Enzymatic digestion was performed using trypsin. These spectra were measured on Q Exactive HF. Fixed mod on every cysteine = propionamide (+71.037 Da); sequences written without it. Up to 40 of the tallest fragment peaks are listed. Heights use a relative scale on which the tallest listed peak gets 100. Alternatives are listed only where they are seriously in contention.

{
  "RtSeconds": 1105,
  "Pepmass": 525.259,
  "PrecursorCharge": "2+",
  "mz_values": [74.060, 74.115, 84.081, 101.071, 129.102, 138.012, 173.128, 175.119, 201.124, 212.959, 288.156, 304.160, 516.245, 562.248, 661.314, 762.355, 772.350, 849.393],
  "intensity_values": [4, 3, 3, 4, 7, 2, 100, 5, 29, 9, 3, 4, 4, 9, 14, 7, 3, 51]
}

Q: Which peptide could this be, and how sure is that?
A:
* TVSTVEEER (confidence 0.99)

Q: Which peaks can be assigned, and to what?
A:
74.06  a1
173.13  a2
175.12  y1
201.12  b2
288.16  b3
304.16  y2
516.25  p-H2O++
562.25  y4
661.31  y5
762.36  y6
849.39  y7

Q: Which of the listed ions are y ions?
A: y1, y2, y4, y5, y6 and y7.

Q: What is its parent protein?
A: Persulfide dioxygenase ETHE1, mitochondrial (ETHE1, Q3T094), residues 201 to 209.